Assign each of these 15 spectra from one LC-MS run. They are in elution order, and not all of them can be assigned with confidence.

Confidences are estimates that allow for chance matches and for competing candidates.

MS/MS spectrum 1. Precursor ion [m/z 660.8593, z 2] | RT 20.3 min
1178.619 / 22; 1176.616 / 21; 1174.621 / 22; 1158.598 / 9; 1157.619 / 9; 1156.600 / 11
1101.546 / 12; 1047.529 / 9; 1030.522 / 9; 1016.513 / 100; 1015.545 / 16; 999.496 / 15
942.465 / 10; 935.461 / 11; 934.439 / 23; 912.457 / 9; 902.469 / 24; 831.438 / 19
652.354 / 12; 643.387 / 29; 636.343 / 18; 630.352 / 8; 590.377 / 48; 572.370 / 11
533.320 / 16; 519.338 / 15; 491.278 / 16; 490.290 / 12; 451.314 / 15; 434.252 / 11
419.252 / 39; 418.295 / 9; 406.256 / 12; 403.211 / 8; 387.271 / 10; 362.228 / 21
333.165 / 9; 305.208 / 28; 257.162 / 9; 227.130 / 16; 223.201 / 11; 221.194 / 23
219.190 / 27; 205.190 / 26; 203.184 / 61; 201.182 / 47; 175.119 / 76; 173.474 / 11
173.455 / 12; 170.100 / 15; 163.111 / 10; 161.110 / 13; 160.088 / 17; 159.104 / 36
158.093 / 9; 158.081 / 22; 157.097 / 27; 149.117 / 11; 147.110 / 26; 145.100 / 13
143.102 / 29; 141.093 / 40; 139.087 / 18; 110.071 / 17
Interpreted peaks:
* 175.119 = y1
* 419.252 = b1
* 902.469 = y8
* 934.439 = b6
* 831.438 = y7
* 652.354 = prec-17^2
* 490.290 = b2
* 387.271 = y3
* 1047.529 = b7
* 1030.522 = b7-17
* 257.162 = y2-17
* 158.093 = y1-17
* 630.352 = y5
Possible peptides:
* (itraq8)-NASNNELVR | almost certain, 99%
Precursor mass error: -4.5 ppm
Matched intensity: 20%
Bond coverage: 6 of 8
Taxon: Sus scrofa
Termini: one end was not made by the enzyme

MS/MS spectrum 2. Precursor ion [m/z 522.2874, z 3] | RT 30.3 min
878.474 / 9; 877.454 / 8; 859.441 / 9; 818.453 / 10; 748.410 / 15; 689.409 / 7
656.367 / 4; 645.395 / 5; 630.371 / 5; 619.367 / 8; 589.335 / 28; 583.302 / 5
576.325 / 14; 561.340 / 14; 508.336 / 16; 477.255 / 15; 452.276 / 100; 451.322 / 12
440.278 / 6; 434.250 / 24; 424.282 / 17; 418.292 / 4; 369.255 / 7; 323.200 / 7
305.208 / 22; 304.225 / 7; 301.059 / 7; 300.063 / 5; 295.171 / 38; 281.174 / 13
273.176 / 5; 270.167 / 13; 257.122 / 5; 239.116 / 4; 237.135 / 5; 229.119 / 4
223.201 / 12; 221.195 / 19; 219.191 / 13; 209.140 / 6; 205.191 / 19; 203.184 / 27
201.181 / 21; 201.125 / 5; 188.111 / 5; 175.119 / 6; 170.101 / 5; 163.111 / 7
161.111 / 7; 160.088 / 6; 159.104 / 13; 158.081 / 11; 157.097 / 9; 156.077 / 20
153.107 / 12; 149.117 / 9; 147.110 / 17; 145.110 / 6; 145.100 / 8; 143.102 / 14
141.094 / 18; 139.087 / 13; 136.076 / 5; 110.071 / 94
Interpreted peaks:
* 452.276 = b1
* 110.071 = immonium H
* 295.171 = b2^2
* 589.335 = b2
* 305.208 = tag ion
* 424.282 = a1
* 508.336 = y2
* 748.410 = y4
* 561.340 = a2
* 859.441 = y5-18
* 877.454 = y5
* 619.367 = y3
* 209.140 = int(HV-28)
* 237.135 = int(HV)
* 229.119 = int(VE)
Possible peptides:
* (itraq8)-FHVEEE(-h2o)GK(itraq8) | about even, 60%
* (itraq8)-FHVEE(-h2o)EGK(itraq8) | less likely, 25%

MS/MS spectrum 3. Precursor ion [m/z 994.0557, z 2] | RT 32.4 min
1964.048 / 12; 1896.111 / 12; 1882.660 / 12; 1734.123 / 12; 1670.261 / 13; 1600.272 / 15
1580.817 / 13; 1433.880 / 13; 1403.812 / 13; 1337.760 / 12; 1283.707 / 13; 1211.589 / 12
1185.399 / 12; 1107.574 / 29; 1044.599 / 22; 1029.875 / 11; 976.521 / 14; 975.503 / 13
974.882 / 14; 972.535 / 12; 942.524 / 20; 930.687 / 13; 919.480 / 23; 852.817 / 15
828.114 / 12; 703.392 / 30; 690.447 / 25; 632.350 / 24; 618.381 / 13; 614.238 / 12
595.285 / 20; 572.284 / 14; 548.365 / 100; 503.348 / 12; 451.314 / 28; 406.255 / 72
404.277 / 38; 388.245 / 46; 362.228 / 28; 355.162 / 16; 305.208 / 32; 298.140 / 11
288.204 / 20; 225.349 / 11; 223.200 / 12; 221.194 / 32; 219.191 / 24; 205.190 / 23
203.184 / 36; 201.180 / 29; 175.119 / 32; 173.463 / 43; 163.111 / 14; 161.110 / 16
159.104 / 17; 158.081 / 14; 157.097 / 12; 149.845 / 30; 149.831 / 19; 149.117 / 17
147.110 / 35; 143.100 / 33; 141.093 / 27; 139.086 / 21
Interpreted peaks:
* 548.365 = y2
* 406.255 = b1
* 305.208 = tag ion
* 703.392 = b4
* 451.314 = y1
* 690.447 = y4
* 632.350 = b3
* 1044.599 = y8
* 942.524 = b7
* 1283.707 = y11
* 1580.817 = y14
* 1337.760 = y12-17
* 298.140 = int(PEA)
Possible peptides:
* (itraq8)-TPEAPAAPAADAAPK(itraq8) selected as M+1 | almost certain, 99%
Matched intensity: 29%
Bond coverage: 7 of 14

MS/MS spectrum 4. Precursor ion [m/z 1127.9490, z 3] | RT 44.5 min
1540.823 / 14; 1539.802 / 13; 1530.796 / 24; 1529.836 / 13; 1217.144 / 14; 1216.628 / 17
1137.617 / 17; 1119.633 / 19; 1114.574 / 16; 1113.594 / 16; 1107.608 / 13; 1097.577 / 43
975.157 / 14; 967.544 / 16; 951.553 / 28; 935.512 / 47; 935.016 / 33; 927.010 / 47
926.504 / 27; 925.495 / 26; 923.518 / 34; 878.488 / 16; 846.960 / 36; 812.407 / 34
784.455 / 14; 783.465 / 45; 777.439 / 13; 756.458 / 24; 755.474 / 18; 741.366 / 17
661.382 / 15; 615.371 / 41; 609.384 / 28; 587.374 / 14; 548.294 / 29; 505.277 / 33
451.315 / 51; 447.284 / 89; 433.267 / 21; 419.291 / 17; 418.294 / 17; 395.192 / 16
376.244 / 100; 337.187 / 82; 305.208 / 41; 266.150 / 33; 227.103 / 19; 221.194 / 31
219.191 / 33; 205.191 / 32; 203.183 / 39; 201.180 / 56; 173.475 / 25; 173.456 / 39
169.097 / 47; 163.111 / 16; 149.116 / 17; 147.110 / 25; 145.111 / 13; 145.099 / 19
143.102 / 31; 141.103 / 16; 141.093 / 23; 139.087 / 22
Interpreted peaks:
* 376.244 = b1
* 447.284 = b2
* 337.187 = int(APAP)
* 451.315 = y1
* 927.010 = y11^2
* 783.465 = b6
* 1097.577 = y7
* 615.371 = b4
* 305.208 = tag ion
* 505.277 = int(PAPAPA)
* 266.150 = int(PAP)
* 609.384 = y3
* 951.553 = b8
* 1119.633 = b10
* 419.291 = a2
* 878.488 = y10^2
* 1529.836 = b14
Possible peptides:
* (itraq8)-AAPAPAPAPAPAP(ox)EPPK(itraq8)EPEFDASK(itraq8) | less likely, 15%
* (itraq8)-AAPAPAPAPAP(ox)APEPPK(itraq8)EPEFDASK(itraq8) | less likely, 15%

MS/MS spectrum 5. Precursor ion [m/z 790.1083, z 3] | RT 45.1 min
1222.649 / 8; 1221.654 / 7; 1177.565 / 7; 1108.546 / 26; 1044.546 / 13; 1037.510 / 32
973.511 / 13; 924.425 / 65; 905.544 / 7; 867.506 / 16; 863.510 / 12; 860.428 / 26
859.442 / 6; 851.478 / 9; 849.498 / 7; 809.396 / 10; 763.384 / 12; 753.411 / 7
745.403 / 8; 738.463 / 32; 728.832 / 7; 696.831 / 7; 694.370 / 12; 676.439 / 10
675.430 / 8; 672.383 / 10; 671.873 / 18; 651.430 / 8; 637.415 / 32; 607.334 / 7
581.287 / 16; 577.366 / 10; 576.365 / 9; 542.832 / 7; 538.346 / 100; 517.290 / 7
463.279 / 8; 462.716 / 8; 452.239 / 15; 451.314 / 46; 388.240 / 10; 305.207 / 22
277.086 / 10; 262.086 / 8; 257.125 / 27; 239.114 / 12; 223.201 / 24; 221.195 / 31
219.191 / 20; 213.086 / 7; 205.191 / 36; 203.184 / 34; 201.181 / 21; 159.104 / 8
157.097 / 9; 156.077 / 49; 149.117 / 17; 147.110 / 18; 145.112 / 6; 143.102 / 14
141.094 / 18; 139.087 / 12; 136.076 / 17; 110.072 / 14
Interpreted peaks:
* 538.346 = y2
* 451.314 = y1
* 671.873 = b6^2
* 136.076 = immonium Y
* 863.510 = y5
* 651.430 = y3
* 753.411 = b7^2
* 542.832 = b4^2
* 859.442 = b9^2
Possible peptides:
* (itraq8)-FK(itraq8)AEEEYPDLSK(itraq8) | almost certain, 99%
Precursor mass error: -2.5 ppm
Matched intensity: 20%
Bond coverage: 6 of 11
Taxon: Sus scrofa
Termini: one end was not made by the enzyme

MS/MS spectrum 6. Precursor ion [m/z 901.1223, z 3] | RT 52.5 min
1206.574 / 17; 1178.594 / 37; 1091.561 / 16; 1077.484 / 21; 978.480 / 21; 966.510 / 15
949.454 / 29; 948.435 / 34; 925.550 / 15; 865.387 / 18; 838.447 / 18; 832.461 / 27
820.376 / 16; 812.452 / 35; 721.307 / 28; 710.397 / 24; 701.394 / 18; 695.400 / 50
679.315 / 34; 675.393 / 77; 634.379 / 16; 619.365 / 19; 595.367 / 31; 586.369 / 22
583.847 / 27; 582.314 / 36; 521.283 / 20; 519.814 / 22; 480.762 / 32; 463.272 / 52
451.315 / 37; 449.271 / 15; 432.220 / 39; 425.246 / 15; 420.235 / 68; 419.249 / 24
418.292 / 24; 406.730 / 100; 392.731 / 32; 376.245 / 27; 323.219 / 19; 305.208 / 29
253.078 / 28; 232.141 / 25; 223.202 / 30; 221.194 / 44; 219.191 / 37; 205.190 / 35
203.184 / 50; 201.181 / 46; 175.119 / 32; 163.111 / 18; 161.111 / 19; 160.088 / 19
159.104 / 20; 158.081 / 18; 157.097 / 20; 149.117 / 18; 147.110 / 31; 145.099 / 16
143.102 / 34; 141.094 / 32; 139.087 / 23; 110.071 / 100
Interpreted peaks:
* 110.071 = immonium H
* 695.400 = b3
* 1178.594 = y10
* 582.314 = b2
* 480.762 = b5^2
* 175.119 = y1
* 832.461 = b4
* 419.249 = b1
* 586.369 = y5
* 701.394 = y6
* 838.447 = y7
* 966.510 = y8
Possible peptides:
* (itraq8)-NYLHQWTC(cam)LPDQHDVIQAR selected as M+3 | almost certain, 99%
Matched intensity: 21%
Bond coverage: 11 of 18

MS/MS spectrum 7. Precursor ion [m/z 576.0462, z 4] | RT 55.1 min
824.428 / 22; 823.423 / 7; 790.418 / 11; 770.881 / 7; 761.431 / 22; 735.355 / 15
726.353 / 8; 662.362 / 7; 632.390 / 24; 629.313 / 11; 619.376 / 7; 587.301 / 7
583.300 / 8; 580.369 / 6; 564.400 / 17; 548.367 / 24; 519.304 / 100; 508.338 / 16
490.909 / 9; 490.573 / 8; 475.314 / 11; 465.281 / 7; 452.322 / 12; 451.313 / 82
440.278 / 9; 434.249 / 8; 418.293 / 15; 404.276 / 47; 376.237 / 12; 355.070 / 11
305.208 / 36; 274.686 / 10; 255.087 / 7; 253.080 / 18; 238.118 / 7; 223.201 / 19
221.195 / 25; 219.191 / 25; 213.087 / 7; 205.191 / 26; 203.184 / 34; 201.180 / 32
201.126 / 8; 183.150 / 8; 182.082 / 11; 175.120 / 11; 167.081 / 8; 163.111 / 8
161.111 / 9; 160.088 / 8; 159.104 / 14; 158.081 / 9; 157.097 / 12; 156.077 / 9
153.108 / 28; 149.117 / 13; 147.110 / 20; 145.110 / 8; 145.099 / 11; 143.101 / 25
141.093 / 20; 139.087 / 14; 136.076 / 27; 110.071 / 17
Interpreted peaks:
* 519.304 = b2
* 451.313 = y1
* 404.276 = b1
* 632.390 = b3
* 761.431 = b4
* 508.338 = y2
* 735.355 = y11^2
* 629.313 = y9^2
* 726.353 = y11-18^2
* 619.376 = y3-18
* 770.881 = y12^2
Possible peptides:
* (itraq8)-VDIEAPDVSLEGPEGK(itraq8) with a calcium ion in place of two protons (+37.947 Da); the site is not settled | highly likely, 90%

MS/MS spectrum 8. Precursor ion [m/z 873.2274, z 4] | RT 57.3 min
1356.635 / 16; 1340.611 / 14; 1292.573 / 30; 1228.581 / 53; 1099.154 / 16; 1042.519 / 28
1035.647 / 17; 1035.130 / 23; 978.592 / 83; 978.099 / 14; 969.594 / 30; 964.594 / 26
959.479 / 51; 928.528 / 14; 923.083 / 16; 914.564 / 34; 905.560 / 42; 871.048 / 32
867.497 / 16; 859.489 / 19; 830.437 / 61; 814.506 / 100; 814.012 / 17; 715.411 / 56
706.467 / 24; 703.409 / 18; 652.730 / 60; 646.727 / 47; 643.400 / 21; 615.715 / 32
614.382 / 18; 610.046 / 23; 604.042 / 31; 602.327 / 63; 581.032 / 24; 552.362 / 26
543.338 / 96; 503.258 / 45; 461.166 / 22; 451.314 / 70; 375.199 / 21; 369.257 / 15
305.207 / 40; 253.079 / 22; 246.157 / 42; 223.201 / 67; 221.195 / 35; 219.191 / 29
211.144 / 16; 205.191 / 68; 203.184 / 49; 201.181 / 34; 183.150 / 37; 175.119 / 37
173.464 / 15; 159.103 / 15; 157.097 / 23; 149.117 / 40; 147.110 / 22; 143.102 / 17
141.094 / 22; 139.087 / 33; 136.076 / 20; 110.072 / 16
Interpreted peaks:
* 814.506 = b6^2
* 543.338 = b6^3
* 978.592 = b9^2
* 602.327 = y5
* 830.437 = y7
* 652.730 = b9^3
* 715.411 = y6
* 1228.581 = y11-64
* 959.479 = y8
* 503.258 = y4
* 905.560 = b8-18^2
* 246.157 = y2
* 175.119 = y1
* 914.564 = b8^2
* 871.048 = b7^2
* 969.594 = b9-18^2
* 1292.573 = y11
* 706.467 = b4^2
* 581.032 = b7^3
* 1035.130 = b10^2
* 610.046 = b8^3
* 375.199 = y3
* 1356.635 = y12-64
* 1099.154 = b11^2
* 369.257 = b1^2
Possible peptides:
* (itraq8)-K(itraq8)K(itraq8)LETDISQIQGEM(ox)EDIVQEAR selected as M+1 | almost certain, 98%
Matched intensity: 50%
Bond coverage: 16 of 21

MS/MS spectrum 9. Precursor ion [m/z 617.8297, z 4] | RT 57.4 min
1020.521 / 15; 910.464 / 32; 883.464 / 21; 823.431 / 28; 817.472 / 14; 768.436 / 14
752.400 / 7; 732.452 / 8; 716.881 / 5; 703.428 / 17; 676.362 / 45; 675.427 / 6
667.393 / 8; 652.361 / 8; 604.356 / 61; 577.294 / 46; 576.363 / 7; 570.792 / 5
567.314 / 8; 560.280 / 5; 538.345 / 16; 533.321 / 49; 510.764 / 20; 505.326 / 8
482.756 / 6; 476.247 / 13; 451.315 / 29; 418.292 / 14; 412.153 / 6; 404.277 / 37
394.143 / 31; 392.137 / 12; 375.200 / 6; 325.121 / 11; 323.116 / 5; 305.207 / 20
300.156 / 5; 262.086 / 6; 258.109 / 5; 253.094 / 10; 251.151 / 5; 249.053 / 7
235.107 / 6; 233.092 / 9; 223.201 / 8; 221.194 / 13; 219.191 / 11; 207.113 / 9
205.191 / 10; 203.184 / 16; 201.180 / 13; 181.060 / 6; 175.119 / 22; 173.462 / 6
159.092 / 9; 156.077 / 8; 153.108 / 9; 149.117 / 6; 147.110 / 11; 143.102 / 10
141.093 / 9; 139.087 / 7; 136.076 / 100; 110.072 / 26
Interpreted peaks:
* 604.356 = b3
* 533.321 = b2
* 404.277 = b1
* 451.315 = y1
* 110.072 = immonium H
* 883.464 = y5
* 510.764 = y6^2
* 703.428 = b4
* 538.345 = y2
* 1020.521 = y6
* 817.472 = b5
* 768.436 = y4
* 652.361 = y9^2
* 505.326 = a2
* 567.314 = y7^2
* 667.393 = y3
* 576.363 = a3
* 752.400 = y11^2
* 675.427 = a4
* 716.881 = y10^2
* 300.156 = int(EAV)
* 258.109 = int(AEG)
Possible peptides:
* (itraq8)-VEAVNM(ox)AEGIIHDTESK(itraq8) selected as M+1 | almost certain, 99%
Matched intensity: 38%
Bond coverage: 15 of 16

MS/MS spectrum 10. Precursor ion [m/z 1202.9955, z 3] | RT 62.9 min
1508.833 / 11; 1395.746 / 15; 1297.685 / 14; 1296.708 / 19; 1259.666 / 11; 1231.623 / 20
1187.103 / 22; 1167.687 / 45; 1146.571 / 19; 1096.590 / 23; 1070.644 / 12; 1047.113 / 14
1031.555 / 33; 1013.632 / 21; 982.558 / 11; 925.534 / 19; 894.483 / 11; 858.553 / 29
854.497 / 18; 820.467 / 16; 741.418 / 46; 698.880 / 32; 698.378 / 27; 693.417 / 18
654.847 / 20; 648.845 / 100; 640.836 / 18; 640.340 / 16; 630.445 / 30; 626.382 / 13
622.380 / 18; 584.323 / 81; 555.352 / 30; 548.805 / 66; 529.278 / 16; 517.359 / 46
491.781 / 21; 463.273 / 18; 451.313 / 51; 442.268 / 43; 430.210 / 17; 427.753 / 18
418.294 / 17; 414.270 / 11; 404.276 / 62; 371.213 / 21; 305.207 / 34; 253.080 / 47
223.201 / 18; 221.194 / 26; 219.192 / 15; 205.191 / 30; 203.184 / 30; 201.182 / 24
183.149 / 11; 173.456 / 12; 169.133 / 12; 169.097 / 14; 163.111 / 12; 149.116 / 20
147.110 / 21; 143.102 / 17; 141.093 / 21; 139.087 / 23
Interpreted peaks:
* 648.845 = b10^2
* 584.323 = b9^2
* 548.805 = b8^2
* 451.313 = y1
* 741.418 = b4
* 442.268 = b1
* 1031.555 = y8
* 698.880 = b11^2+i
* 555.352 = b2
* 698.378 = b11^2
* 1096.590 = b8
* 371.213 = b4^2
* 491.781 = b7^2
* 1146.571 = y9
* 925.534 = b6
* 854.497 = b5
* 427.753 = b5^2
* 640.836 = b10-17^2+i
* 463.273 = b6^2
* 693.417 = y4
* 622.380 = y3
* 430.210 = int(PAFN)
* 529.278 = int(PAFNV)
* 640.340 = b10-17^2
* 1395.746 = b11
* 169.097 = int(PA)
* 626.382 = b3
* 1259.666 = y10
* 982.558 = b7
* 414.270 = a1
* 1508.833 = b12
* 894.483 = y15^2
Possible peptides:
* (itraq8)-HIADLAGNAEVILPVPAFNVIN(deam)GGSHAGNK(itraq8) selected as M+2 | highly likely, 90%
Matched intensity: 53%
Bond coverage: 19 of 29
Taxon: Sus scrofa

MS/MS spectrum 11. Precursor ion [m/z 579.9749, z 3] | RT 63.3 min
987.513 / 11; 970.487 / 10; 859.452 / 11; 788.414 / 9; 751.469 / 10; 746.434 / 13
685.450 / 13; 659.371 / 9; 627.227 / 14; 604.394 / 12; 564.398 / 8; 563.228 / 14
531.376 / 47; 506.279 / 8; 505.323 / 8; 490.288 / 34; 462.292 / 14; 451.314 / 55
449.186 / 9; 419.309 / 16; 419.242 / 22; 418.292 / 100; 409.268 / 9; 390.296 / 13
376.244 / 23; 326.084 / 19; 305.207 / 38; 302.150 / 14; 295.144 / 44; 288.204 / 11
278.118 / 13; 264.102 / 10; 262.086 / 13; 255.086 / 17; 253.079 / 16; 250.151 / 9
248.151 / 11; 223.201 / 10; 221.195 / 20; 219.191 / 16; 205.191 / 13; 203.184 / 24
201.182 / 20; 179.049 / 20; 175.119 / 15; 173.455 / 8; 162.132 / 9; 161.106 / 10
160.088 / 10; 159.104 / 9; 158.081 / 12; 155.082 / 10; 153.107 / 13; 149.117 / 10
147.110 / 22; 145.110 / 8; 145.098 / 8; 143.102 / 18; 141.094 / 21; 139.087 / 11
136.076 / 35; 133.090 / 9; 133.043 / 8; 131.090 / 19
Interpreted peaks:
* 490.288 = b2
* 376.244 = b1
* 175.119 = y1
* 462.292 = a2
* 859.452 = y7
* 288.204 = y2
* 987.513 = y8
* 970.487 = y8-17
* 659.371 = y5
* 788.414 = y6
Possible peptides:
* (itraq8)-ANLM(ox)QAEIEELR selected as M+1 | highly likely, 90%
Matched intensity: 13%
Bond coverage: 8 of 11

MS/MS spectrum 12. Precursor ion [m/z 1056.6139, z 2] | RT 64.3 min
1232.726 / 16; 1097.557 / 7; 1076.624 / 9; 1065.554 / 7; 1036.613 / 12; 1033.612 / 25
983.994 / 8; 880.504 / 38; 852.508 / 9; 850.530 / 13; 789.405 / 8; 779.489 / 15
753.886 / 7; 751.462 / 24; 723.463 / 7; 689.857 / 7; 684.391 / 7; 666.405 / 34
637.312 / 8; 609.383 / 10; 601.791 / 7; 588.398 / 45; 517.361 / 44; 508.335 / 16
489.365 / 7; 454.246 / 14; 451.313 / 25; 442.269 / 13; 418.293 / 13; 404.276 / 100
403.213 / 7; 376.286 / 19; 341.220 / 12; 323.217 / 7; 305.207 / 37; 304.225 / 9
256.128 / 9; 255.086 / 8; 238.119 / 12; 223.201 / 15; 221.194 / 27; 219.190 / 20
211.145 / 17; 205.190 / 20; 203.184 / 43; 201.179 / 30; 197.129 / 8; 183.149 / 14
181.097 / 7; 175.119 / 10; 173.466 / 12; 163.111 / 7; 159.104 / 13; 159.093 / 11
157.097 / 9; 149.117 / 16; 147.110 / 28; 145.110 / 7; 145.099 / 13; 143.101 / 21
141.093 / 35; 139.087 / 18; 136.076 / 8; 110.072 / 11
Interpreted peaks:
* 404.276 = b1
* 588.398 = b3
* 517.361 = b2
* 880.504 = b5
* 666.405 = y4
* 451.313 = y1
* 751.462 = b4
* 376.286 = a1
* 508.335 = y2
* 1232.726 = y9
* 779.489 = y5
* 454.246 = int(PVWA)
* 850.530 = y6
* 1036.613 = y7
* 159.093 = immonium W
* 609.383 = y3
* 1076.624 = b7
* 852.508 = a5
* 197.129 = int(PV)
* 136.076 = immonium Y
* 723.463 = a4
* 489.365 = a2
Possible peptides:
* (itraq8)-VLAYEPVWAIGTGK(itraq8) | almost certain, 99%
Precursor mass error: -5.1 ppm
Matched intensity: 44%
Bond coverage: 12 of 13
Termini: one end was not made by the enzyme

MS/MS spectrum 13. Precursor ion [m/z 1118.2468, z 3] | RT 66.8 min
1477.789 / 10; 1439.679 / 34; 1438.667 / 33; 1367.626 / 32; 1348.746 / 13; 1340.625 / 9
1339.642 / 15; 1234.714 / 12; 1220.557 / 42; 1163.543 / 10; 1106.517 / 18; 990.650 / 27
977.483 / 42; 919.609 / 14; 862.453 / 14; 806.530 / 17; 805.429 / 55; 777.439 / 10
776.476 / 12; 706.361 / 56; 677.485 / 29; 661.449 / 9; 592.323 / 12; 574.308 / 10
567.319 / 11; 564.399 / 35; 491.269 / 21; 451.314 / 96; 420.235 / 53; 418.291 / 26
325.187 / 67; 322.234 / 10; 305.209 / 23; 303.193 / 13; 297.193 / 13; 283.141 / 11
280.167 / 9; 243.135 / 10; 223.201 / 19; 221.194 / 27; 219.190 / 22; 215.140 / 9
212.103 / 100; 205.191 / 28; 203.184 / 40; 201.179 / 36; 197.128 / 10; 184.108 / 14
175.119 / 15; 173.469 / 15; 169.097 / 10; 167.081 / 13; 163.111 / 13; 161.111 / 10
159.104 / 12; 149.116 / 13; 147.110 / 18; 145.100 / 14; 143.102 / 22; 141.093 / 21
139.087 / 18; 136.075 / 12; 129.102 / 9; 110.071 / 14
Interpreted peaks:
* 212.103 = int(PN)
* 451.314 = y1
* 325.187 = int(PNI)
* 706.361 = b4
* 805.429 = b5
* 420.235 = b1
* 977.483 = b7
* 1220.557 = b10
* 564.399 = y2
* 1439.679 = b12+i
* 1438.667 = b12
* 1367.626 = b11
* 677.485 = y3
* 990.650 = y6
* 305.209 = tag ion
* 491.269 = b2
* 1106.517 = b8
* 806.530 = y4
* 1339.642 = a11
* 919.609 = y5
* 862.453 = b6
* 184.108 = int(PN-28)
* 1348.746 = y9
* 1234.714 = y8
* 592.323 = b3
* 283.141 = int(APN)
* 777.439 = a5
* 169.097 = int(AP)
* 1163.543 = b9
* 243.135 = int(LE)
* 574.308 = b3-18
* 1477.789 = y10
* 215.140 = int(LE-28)
Possible peptides:
* (itraq8)-DATNVGDEGGFAPNILENN(deam)EALELLK(itraq8) | highly likely, 85%
* (itraq8)-DATNVGDEGGFAPNILEN(deam)NEALELLK(itraq8) | less likely, 10%
Precursor mass error: -3.3 ppm
Matched intensity: 65%
Bond coverage: 21 of 25

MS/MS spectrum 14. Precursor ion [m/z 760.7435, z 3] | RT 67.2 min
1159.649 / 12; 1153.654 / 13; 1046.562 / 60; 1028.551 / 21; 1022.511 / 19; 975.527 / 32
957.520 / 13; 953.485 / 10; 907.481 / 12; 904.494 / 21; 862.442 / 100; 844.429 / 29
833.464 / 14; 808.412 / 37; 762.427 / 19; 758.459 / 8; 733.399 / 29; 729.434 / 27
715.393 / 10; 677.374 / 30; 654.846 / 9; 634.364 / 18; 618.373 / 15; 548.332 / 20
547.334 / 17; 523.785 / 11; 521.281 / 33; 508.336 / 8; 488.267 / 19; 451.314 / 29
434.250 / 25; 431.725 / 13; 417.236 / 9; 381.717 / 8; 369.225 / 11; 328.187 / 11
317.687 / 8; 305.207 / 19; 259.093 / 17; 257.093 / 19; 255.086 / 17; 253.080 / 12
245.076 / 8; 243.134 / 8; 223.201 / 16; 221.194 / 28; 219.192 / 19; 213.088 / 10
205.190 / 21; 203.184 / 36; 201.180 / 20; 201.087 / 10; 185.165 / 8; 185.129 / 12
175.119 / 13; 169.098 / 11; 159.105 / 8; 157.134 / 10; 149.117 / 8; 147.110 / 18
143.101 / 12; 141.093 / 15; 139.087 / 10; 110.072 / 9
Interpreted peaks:
* 862.442 = b5
* 1046.562 = b7
* 808.412 = y4
* 975.527 = b6
* 677.374 = y3
* 733.399 = b4
* 451.314 = y1
* 844.429 = b5-18
* 434.250 = b1
* 1028.551 = b7-18
* 548.332 = y2
* 1022.511 = y6
* 547.334 = b2
* 618.373 = b3
* 957.520 = b6-18
* 907.481 = y5
* 185.129 = int(LA)
* 1159.649 = b8
* 328.187 = int(LVD)
* 157.134 = int(LA-28)
* 715.393 = b4-18
* 245.076 = int(DE)
* 243.134 = int(EI)
Possible peptides:
* (itraq8)-ELADEIALVDVMED(-h2o)K(itraq8) | highly likely, 90%
Precursor mass error: -4.1 ppm
Matched intensity: 48%
Bond coverage: 14 of 14

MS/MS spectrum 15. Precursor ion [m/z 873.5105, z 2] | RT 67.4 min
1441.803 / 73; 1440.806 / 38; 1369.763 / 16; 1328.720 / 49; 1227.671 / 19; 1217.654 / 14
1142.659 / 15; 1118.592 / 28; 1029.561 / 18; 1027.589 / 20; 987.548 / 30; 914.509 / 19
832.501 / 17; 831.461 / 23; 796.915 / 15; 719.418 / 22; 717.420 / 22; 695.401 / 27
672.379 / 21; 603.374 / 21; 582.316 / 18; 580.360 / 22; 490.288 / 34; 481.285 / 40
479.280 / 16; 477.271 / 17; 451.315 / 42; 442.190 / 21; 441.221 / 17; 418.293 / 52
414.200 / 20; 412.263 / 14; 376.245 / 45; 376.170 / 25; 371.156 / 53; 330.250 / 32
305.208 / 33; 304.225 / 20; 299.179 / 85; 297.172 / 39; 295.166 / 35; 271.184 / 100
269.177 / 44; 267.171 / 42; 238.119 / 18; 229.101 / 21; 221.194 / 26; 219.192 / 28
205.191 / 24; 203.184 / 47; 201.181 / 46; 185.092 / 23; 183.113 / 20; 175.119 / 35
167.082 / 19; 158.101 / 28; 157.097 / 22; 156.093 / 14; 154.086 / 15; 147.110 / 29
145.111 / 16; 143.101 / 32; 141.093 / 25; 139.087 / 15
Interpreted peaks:
* 418.293 = b1
* 1328.720 = y13
* 175.119 = y1
* 719.418 = b4
* 672.379 = y7
* 1027.589 = y10
* 914.509 = y9
* 1227.671 = y12
* 832.501 = b5
Possible peptides:
* (itraq8)-LTAEILELAGNAAR | more likely than not, 70%

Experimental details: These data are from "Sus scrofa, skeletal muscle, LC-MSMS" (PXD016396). The sample material stems from Sus scrofa domesticus. Sample conditions: run type: fraction series; strain: Duroc x Landrace x Large White crossbred; material: longissimus dorsi skeletal muscle; multiplexed diets: control (1.31% lysine), lysine deficiency (0.83% lysine), lysine rescue, pooled reference; fraction: 8. Protease used: trypsin. The measurements used Orbitrap Fusion as the mass spectrometer and HCD for fragmentation.